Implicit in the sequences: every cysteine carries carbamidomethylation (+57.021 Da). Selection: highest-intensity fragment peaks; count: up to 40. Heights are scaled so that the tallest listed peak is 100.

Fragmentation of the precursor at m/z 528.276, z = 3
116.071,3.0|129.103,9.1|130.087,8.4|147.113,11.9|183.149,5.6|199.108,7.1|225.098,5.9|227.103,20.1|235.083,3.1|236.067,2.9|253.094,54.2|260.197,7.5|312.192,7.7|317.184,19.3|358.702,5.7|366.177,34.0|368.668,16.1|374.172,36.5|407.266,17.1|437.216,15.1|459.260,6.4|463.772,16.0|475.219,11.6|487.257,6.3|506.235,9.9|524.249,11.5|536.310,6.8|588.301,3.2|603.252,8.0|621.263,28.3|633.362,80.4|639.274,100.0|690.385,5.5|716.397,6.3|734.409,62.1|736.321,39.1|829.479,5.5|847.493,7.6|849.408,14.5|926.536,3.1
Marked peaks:
147.113	y(1) +K
260.197	y(2) +I
407.266	y(3) +F
536.310	y(4) +E
633.362	y(5) +P
317.184	y(5)^2
734.409	y(6) +T
847.493	y(7) +L
253.094	b(2) +DH
366.177	b(3) +L
437.216	b(4) +A
524.249	b(5) +S
639.274	b(6) +D
736.321	b(7) +P
368.668	b(7)^2
849.408	b(8) +L
129.103	y(1)-H2O
130.087	y(1)-NH3
716.397	y(6)-H2O
358.702	y(6)-H2O^2
829.479	y(7)-H2O
926.536	y(8)-H2O
463.772	y(8)-H2O^2
235.083	b(2)-H2O
506.235	b(5)-H2O
621.263	b(6)-H2O
225.098	a(2)
199.108	internal TP
227.103	internal PE
312.192	internal PLT
374.172	internal PEF
475.219	internal TPEF
487.257	internal PEFI
Plausible peptides:
1) DHLASDPLTPEFIK [0.99]
Molecular formula: C72H111N17O23; Intensity explained: 95%; Cleavages seen: 12 of 13; Source protein: Nuclear receptor subfamily 4immunitygroup A member 1 (NR4A1, P22736); Location: 19-32

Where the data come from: Biological source: Homo sapiens. Proteolytic enzyme: trypsin. Fragmentation by HCD.